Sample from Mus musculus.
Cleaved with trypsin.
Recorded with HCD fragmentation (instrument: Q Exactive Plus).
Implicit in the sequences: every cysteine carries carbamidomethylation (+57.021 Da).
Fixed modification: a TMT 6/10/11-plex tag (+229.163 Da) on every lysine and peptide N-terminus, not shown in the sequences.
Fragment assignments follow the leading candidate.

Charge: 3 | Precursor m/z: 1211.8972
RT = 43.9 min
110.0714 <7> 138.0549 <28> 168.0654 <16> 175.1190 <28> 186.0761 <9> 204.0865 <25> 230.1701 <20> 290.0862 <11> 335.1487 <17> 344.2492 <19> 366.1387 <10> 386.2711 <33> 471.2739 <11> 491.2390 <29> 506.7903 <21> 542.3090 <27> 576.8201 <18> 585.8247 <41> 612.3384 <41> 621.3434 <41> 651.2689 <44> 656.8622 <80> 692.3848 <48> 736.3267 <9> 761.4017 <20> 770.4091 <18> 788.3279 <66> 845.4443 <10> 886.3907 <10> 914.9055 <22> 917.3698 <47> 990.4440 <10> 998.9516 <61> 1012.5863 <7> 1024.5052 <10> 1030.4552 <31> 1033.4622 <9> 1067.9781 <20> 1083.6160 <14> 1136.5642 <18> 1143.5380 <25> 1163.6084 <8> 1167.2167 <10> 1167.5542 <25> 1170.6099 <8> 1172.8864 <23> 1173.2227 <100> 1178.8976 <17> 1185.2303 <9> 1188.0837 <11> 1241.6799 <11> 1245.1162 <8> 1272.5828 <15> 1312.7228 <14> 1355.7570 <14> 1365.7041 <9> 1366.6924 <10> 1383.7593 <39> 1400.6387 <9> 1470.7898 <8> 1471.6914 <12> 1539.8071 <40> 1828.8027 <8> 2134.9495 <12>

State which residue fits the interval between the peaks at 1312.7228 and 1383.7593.
The residue matching the gap of 71.0365 is alanine (A), residue mass 71.0371.

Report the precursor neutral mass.
Neutral mass = 3 × (m/z − 1.00728) = 3632.670 Da.

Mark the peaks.
H immonium (110.0714), y1 (175.1190), whole tag (230.1701), y2 (335.1487), b1 (386.2711), b8²⁺ (471.2739), y4 (491.2390), b9²⁺ (506.7903), b10²⁺ (542.3090), b11-H2O²⁺ (576.8201), b11²⁺ (585.8247), b12-H2O²⁺ (612.3384), b12²⁺ (621.3434), y5 (651.2689), b13²⁺ (656.8622), b14²⁺ (692.3848), b16-H3PO4²⁺ (770.4091), y6 (788.3279), y16²⁺ (886.3907), y17²⁺ (914.9055), y7 (917.3698), y19-NH3²⁺ (990.4440), y19²⁺ (998.9516), y8 (1030.4552), y20-H3PO4²⁺ (1033.4622), b10 (1083.6160), y9 (1143.5380), b12 (1241.6799), y10 (1272.5828), b13 (1312.7228), a14 (1355.7570), b14 (1383.7593), y11 (1400.6387), b15 (1470.7898), b16-H3PO4 (1539.8071), y17 (1828.8027)

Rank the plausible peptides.
- RPAASSAAAASAAASS[Phospho]PAGGGGEAQELLEHCGVCR | high

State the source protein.
Transcription intermediary factor 1-beta (Trim28, Q62318), residues 36 to 70.

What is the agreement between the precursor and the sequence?
The computed m/z is 1211.8961; the error is therefore +0.9 ppm.